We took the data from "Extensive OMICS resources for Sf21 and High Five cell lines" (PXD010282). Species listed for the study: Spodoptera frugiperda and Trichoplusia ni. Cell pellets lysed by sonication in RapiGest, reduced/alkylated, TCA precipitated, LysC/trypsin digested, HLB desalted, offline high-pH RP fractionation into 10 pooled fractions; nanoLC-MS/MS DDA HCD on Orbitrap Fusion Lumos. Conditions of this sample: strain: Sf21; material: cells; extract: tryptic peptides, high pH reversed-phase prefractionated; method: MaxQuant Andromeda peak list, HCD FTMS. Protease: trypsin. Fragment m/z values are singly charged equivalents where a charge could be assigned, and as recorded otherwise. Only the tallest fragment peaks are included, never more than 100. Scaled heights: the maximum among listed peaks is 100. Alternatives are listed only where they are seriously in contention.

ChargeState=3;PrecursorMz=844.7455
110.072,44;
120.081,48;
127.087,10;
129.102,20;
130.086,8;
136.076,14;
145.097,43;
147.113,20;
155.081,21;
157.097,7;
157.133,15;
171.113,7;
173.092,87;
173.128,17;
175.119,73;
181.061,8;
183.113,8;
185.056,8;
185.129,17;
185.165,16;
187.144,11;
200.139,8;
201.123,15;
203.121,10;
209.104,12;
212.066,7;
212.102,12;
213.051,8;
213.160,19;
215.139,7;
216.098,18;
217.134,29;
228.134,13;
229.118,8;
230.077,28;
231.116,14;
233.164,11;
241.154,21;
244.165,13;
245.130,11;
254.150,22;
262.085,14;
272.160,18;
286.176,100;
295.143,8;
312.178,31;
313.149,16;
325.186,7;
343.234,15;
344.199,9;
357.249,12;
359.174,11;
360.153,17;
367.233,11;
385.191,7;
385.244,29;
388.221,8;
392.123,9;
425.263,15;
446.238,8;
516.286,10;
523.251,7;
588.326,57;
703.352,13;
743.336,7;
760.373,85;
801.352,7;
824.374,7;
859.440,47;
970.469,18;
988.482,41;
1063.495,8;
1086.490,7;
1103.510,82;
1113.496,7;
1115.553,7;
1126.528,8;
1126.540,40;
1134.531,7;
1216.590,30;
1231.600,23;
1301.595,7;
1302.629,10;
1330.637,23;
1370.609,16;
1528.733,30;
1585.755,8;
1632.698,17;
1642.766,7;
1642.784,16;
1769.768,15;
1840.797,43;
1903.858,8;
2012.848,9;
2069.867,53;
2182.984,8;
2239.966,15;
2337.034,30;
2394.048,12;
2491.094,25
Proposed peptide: TAIVMLNM(ox)GGPTNIDEVGDYLHR
Match confidence: 0.98
Modified residues: oxidation on M8 | Chemical formula: C108H174N30O36S2 | Theoretical neutral mass: 2531.2148 Da | Bonds covered: 19 of 22 | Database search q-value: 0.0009 | Residues the ladder does not order: T1-A2, N7-M8, P11-T12
Assignments: 286.18 is b3, 173.09 is b2, 760.37 is y6, 1103.51 is y9, 175.12 is y1, 588.33 is y4, 859.44 is y7, 110.07 is immonium H, 145.10 is a2, 988.48 is y8, 312.18 is y2, 1216.59 is y10, 1528.73 is y13, 385.24 is b4, 1330.64 is y11, 155.08 is b2-H2O, 129.10 is internal VG-CO, 213.16 is internal IV, 970.47 is y8-H2O, 216.10 is internal TN, 185.13 is internal AI, 313.15 is internal PTN, 1642.78 is y15, 185.17 is internal IV-CO, 425.26 is y3, 157.13 is internal AI-CO, 201.12 is internal ID-CO, 231.12 is internal VM, 262.09 is internal NM(ox), 136.08 is immonium Y, 703.35 is y5, 228.13 is internal LN, 357.25 is a4, 212.10 is internal GGP, 359.17 is internal MLN, 367.23 is b4-H2O, 245.13 is internal ML, 203.12 is internal VM-CO, 516.29 is b5, 344.20 is internal IVM, 200.14 is internal LN-CO, 1903.86 is y17, 229.12 is internal ID, 1585.76 is y14, 157.10 is internal VG, 1086.49 is y9-NH3